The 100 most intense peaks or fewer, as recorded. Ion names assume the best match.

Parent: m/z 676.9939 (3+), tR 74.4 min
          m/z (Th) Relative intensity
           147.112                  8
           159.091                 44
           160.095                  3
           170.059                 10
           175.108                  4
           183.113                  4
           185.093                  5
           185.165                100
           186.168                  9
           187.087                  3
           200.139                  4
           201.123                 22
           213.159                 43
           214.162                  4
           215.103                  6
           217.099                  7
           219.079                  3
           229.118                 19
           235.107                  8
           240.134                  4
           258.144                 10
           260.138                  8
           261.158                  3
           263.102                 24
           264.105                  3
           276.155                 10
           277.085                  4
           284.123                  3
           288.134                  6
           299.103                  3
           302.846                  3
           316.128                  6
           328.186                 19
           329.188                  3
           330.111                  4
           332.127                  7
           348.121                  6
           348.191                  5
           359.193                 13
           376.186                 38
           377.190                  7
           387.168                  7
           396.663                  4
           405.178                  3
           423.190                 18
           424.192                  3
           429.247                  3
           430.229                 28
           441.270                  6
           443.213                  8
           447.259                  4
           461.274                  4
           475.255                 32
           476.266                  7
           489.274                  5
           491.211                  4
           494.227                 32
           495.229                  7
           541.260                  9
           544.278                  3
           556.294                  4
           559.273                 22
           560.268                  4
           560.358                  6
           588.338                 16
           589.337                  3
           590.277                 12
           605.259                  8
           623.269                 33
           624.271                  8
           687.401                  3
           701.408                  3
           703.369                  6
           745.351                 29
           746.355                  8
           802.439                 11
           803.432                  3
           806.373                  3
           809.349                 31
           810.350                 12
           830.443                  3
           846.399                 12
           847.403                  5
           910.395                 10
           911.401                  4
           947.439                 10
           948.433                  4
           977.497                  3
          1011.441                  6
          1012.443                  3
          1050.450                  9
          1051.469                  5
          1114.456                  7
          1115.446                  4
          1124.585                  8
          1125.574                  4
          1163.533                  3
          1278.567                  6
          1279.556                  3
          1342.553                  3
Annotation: 147.11 [y1]; 159.09 [imm(W)]; 160.10 [imm(W) isotope]; 185.17 [a2]; 186.17 [a2 isotope]; 201.12 [DI-CO internal]; 213.16 [b2]; 214.16 [b2 isotope]; 215.10 [VD internal]; 217.10 [LC internal]; 219.08 [AM(+15.99) internal]; 229.12 [DI internal]; 235.11 [FD-CO internal]; 258.14 [y2-H2O]; 260.14 [TW-CO internal]; 261.16 [IF internal]; 263.10 [FD internal]; 264.11 [FD internal isotope]; 276.16 [y2]; 277.09 [M(+15.99)E internal]; 288.13 [TW internal]; 316.13 [WE internal]; 328.19 [DIV internal]; 329.19 [DIV internal isotope]; 330.11 [EAM(+15.99)-H2O internal]; 332.13 [DLC internal]; 348.12 [EAM(+15.99) internal]; 359.19 [y3-CH4SO]; 376.19 [IFD internal]; 377.19 [IFD internal isotope]; 387.17 [WEA internal]; 396.66 [y6-NH3++]; 405.18 [y6++]; 423.19 [y3]; 424.19 [y3 isotope]; 430.23 [y4-CH4SO]; 441.27 [IVDL internal]; 443.21 [DIVD internal]; 447.26 [a4]; 475.26 [b4]; 494.23 [y4]; 495.23 [y4 isotope]; 559.27 [y5-CH4SO]; 588.34 [b5]; 589.34 [b5 isotope]; 605.26 [y5-H2O]; 623.27 [y5]; 624.27 [y5 isotope]; 687.40 [b6]; 745.35 [y6-CH4SO]; 746.36 [y6-CH4SO isotope]; 802.44 [b7]; 809.35 [y6]; 810.35 [y6 isotope]; 846.40 [y7-CH4SO]; 847.40 [y7-CH4SO isotope]; 910.40 [y7]; 911.40 [y7 isotope]; 947.44 [y8-CH4SO]; 1011.44 [y8]; 1012.44 [y8 isotope]; 1050.45 [y9-CH4SO]; 1114.46 [y9]; 1163.53 [y10-CH4SO]; 1278.57 [y11-CH4SO]; 1342.55 [y11]
Suggested sequence: VIFDIVDLCTTWEAM(+15.99)EK - secure
PTMs: oxidation on M15; Molecular formula: C91H141N19O29S2; Calculated monoisotopic mass: 2027.9584 Da; Matched intensity: 84%; Cleavages seen: 14 of 16; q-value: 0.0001; Source protein: Aldo-keto reductase family 1 member C3 (AKR1C3, P42330); Taxon: Homo sapiens; Measured neutral mass: 2027.960 Da; Order not fixed by the main ion series: V1-I2, F3-D4

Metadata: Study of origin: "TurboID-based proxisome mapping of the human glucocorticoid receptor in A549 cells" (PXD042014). Organism: Homo sapiens. The sample: strain: A549; material: cells; extract: streptavidin pull-down of biotinylated proteins. Digestion of the proteins employed trypsin. Spectra from Q Exactive HF, fragmentation method HCD.